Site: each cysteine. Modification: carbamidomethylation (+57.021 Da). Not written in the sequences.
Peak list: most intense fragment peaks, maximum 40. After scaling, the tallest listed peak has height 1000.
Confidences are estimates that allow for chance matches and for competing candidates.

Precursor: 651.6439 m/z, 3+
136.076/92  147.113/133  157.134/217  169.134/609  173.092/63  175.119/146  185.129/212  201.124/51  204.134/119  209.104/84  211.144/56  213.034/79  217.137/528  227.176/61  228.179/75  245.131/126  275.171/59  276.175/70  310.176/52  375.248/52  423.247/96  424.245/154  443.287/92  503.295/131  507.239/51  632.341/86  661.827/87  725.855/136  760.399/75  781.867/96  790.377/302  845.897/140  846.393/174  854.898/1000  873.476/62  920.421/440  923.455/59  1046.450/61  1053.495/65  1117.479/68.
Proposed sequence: LMEEQNREYQESLQR (secure)
Theoretical neutral mass: 1951.9058 Da
Precursor error: +2.1 ppm
Cleavages seen: 10 of 14
Protein match: UBX domain-containing protein (CELE_H40L08.1, O45628)
Protein positions: 282-296
Protein's organism: Caenorhabditis elegans
Peak labels:
  136.08 imm. Y
  175.12 y1
  201.12 internal SL
  217.14 a2
  245.13 b2
  503.30 y4
  632.34 y5
  661.83 y10++
  725.86 y11++
  760.40 y6
  781.87 y12-NH3++
  790.38 y12++
  845.90 y13-H2O++
  846.39 y13-NH3++
  854.90 y13++
  920.42 y14++
  923.46 y7

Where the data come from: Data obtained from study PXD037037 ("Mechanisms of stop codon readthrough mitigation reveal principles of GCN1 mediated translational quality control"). The study's record names Caenorhabditis elegans and Homo sapiens. Proteins were digested with trypsin. Note that the data were acquired on Q Exactive HF with HCD fragmentation.